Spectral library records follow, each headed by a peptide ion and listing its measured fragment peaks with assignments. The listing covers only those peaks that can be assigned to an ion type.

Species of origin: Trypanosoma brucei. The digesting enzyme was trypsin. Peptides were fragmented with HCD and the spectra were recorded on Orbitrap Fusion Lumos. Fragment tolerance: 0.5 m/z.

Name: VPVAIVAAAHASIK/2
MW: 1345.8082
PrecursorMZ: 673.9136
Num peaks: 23
169.3 81 a2+
197.3 100 b2+
242.3 25 y2-H2O+
260.3 22 y2+
268.4 100 a3+
296.3 41 b3+
339.4 27 a4+
367.4 69 b4+
418.4 23 y4+
452.3 32 a5+
480.4 40 b5+
526.5 24 y11++
555.5 39 y5+
626.4 27 y6+
697.4 38 y7+
768.5 67 y8+
769.5 25 y8+ isotope
867.6 96 y9+
868.6 39 y9+ isotope
980.7 46 y10+
1051.7 73 y11+
1052.7 41 y11+ isotope
1150.8 31 y12+
P(correct): 99%